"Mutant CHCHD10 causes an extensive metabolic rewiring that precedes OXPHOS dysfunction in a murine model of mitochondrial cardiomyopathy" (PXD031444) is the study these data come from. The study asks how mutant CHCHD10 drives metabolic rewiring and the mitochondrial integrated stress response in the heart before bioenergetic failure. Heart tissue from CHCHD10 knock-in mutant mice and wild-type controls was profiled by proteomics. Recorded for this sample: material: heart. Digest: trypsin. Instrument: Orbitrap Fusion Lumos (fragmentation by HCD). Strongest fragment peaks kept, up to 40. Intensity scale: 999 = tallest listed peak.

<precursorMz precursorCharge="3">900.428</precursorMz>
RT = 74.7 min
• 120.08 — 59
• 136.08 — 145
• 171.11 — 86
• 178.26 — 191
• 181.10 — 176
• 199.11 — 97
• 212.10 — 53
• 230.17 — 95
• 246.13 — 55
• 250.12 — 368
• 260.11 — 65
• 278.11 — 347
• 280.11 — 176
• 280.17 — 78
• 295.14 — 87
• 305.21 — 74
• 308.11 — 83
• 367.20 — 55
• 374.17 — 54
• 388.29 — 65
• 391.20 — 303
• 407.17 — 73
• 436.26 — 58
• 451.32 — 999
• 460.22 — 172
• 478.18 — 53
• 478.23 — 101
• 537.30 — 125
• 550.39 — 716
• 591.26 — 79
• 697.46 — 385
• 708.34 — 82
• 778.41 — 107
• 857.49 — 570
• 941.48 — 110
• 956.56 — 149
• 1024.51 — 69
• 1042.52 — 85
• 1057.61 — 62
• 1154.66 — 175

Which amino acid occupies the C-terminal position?
K (lysine).

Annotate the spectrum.
120.08 -> imm F | 136.08 -> imm Y | 171.11 -> int. PT-CO | 181.10 -> int. PT-H2O | 199.11 -> int. PT | 212.10 -> int. NP | 250.12 -> a_2 | 260.11 -> b_2-H2O | 278.11 -> b_2 | 280.11 -> int. C(+57.02)F-CO | 305.21 -> whole tag | 308.11 -> int. C(+57.02)F | 374.17 -> b_3-NH3 | 391.20 -> b_3 | 407.17 -> int. VC(+57.02)F | 451.32 -> y_1 | 460.22 -> b_4-H2O | 478.23 -> b_4 | 550.39 -> y_2 | 591.26 -> b_5-H2O | 697.46 -> y_3 | 708.34 -> b_6 | 857.49 -> y_4 | 956.56 -> y_5 | 1057.61 -> y_6 | 1154.66 -> y_7

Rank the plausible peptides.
{"NYLSMVGSC(+57.02)C(+57.02)TSANPTVC(+57.02)FVK(+304.21)": "99%"}

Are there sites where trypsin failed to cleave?
It has none.

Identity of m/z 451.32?
The ion y_1 gives the peak at m/z 451.32; it corresponds to the last residue (K), charge 1+.

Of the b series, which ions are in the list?
b2, b3, b4 and b6.

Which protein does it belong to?
Vitamin D-binding protein (Gc, P21614), residues 181 to 201.